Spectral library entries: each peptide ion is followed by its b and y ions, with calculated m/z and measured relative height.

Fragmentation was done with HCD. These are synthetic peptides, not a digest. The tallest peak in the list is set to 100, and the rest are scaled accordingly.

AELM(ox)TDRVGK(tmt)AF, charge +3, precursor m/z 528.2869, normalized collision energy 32
<pre>
1. 166.0863,8 = y1
2. 201.0870,36 = b2
3. 237.1234,2 = y2
4. 314.1711,5 = b3
5. 453.7898,13 = y6 2+
6. 461.2065,1 = b4
7. 511.3032,14 = y7 2+
8. 561.8271,98 = y8 2+
9. 594.3813,2 = y3
10. 635.3448,95 = y9 2+
11. 651.4027,11 = y4
12. 673.8686,4 = b10 2+
13. 691.8868,100 = y10 2+
14. 709.3871,6 = b11 2+
15. 750.4711,5 = y5
16. 756.4081,13 = y11 2+
</pre>

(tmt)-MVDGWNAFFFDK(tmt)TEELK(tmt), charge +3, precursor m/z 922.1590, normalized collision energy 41
<pre>
1. 361.2107,93 = b1
2. 376.2757,47 = y1
3. 460.2791,35 = b2
4. 489.3598,35 = y2
5. 575.3060,100 = b3
6. 603.3789,42 = y6 2+
7. 618.4024,19 = y3
8. 632.3275,36 = b4
9. 660.8924,4 = y7 2+
10. 734.4266,5 = y8 2+
11. 747.4450,15 = y4
12. 807.9608,3 = y9 2+
13. 818.4068,19 = b5
14. 848.4927,18 = y5
15. 881.4950,3 = y10 2+
16. 932.4498,28 = b6
17. 958.9921,2 = b12 2+
18. 974.0350,2 = y12 2+
19. 1003.4869,24 = b7
20. 1138.5586,2 = b15 2+
21. 1150.5553,11 = b8
22. 1205.7506,6 = y6
23. 1297.6237,4 = b9
24. 1320.7775,2 = y7
25. 1467.8459,3 = y8
26. 1559.7190,3 = b11
27. 1614.9143,2 = y9
</pre>

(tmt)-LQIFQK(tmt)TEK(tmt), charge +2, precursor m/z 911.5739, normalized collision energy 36
<pre>
1. 343.2543,65 = b1
2. 376.2757,52 = y1
3. 471.3128,100 = b2
4. 482.3156,5 = y4 2+
5. 505.3183,17 = y2
6. 546.3448,7 = y5 2+
7. 584.3969,41 = b3
8. 606.3660,29 = y3
9. 608.8945,7 = b6 2+
10. 619.8791,14 = y6 2+
11. 659.4184,5 = b7 2+
12. 676.4211,17 = y7 2+
13. 723.9397,13 = b8 2+
14. 731.4653,33 = b4
15. 740.4504,25 = y8 2+
16. 859.5239,24 = b5
17. 963.6239,31 = y4
18. 1091.6825,26 = y5
19. 1216.7819,21 = b6
20. 1238.7509,54 = y6
21. 1317.8295,7 = b7
22. 1351.8350,28 = y7
23. 1446.8721,17 = b8
24. 1479.8936,26 = y8
</pre>

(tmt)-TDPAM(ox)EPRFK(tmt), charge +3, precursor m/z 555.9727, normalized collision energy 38
<pre>
1. 331.2179,4 = b1
2. 376.2757,5 = y1
3. 388.7527,100 = y4 2+
4. 446.2448,53 = b2
5. 453.2740,2 = y5 2+
6. 523.3442,8 = y2
7. 543.2976,3 = b3
8. 610.8366,17 = y8 2+
9. 614.3347,8 = b4
10. 761.3701,1 = b5
11. 890.4127,2 = b6
</pre>

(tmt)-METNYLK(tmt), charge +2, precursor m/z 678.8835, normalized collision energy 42
<pre>
1. 361.2107,62 = b1
2. 376.2757,100 = y1
3. 489.3598,38 = y2
4. 490.2533,56 = b2
5. 591.3010,21 = b3
6. 652.4232,18 = y3
7. 705.3439,49 = b4
8. 766.4661,11 = y4
9. 867.5137,13 = y5
10. 868.4072,28 = b5
11. 981.4913,11 = b6
12. 996.5563,9 = y6
</pre>

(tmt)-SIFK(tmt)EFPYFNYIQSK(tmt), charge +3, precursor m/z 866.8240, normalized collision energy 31
<pre>
1. 317.2022,10 = b1
2. 376.2757,45 = y1
3. 430.2863,9 = b2
4. 463.3078,46 = y2
5. 467.8099,9 = b4 2+
6. 532.3312,53 = b5 2+
7. 577.3547,5 = b3
8. 591.3663,81 = y3
9. 605.8654,100 = b6 2+
10. 654.3918,17 = b7 2+
11. 694.8742,11 = y9 2+
12. 704.4504,54 = y4
13. 735.9235,58 = b8 2+
14. 768.4084,4 = y10 2+
15. 809.4577,46 = b9 2+
16. 948.0108,58 = b11 2+
17. 981.5566,37 = y6
18. 1004.5529,34 = b12 2+
19. 1011.5587,5 = y12 2+
20. 1063.6552,14 = b5
21. 1068.5822,17 = b13 2+
22. 1085.0929,8 = y13 2+
23. 1112.0981,4 = b14 2+
24. 1128.6251,23 = y7
25. 1141.6349,7 = y14 2+
26. 1210.7236,27 = b6
27. 1291.6884,8 = y8
28. 1388.7412,38 = y9
29. 1470.8397,4 = b8
30. 1535.8096,7 = y10
</pre>